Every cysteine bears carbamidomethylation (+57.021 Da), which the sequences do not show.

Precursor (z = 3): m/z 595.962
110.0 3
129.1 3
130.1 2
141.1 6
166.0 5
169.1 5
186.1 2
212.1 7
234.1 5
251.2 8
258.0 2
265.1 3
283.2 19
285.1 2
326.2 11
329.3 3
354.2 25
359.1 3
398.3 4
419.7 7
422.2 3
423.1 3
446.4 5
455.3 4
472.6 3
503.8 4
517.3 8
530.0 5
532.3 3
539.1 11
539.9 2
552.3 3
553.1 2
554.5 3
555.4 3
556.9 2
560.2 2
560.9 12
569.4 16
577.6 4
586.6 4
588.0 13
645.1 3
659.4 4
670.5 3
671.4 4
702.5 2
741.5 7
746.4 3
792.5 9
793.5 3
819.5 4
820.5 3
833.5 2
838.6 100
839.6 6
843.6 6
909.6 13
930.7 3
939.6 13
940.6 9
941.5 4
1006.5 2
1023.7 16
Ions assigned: y4 = 446.4; y5 = 517.3; y7 = 659.4; y8 = 746.4; y9 = 843.6; y12++ = 530.0; b11-H2O = 838.6; b11-H2O 13C = 839.6
Top candidate: AAGGLTGAEAGSPSAAASSPR
Match confidence: high
Modified residues: none
Explained intensity: 29%
Cleavages seen: 6 of 20
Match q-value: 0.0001
Precursor neutral mass: 1784.864 Da
Residues the ladder does not order: A1-E9, A10-S12, S18-R21

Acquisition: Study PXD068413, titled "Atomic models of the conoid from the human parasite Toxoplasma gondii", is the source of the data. The sample under study is from Toxoplasma gondii. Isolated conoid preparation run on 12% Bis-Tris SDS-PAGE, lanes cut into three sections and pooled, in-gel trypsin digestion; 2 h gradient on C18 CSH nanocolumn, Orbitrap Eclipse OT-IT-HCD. Cleaved with trypsin. The instrument in this experiment was Orbitrap Eclipse. Fragment m/z values are accurate only to about 0.5.